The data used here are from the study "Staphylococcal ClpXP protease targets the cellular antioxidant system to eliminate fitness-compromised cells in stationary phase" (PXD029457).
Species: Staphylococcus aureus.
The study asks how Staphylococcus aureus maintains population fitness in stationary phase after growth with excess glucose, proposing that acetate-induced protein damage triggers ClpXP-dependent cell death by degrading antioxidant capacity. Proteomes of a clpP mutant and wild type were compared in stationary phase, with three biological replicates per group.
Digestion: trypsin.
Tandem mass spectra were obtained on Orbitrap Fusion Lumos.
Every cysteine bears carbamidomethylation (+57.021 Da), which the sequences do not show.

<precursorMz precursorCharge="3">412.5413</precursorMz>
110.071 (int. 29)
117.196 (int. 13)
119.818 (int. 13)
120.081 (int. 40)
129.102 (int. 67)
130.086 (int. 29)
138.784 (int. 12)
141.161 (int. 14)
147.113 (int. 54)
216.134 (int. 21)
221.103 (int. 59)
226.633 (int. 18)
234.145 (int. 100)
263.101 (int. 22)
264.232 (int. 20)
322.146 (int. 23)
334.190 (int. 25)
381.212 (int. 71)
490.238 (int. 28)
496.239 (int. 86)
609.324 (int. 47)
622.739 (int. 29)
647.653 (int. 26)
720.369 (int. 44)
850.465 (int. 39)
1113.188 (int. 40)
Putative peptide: M[Oxidation]THIQLDFSK
Reliability: 0.99
Other contenders: n/a
Modifications: oxidation on M1; Error: +0.4 ppm; Backbone bonds with an ion: 6 of 9; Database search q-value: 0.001; Taxon: Staphylococcus aureus; Precursor neutral mass: 1234.602 Da
Ion assignments: 147.113: y1 +K; 234.145: y2 +S; 381.212: y3 +F; 496.239: y4 +D; 609.324: y5 +L; 850.465: y7 +IQ; 129.102: y1-H2O; 130.086: y1-NH3; 216.134: y2-H2O; 263.101: DF internal; 110.071: immonium H; 120.081: immonium F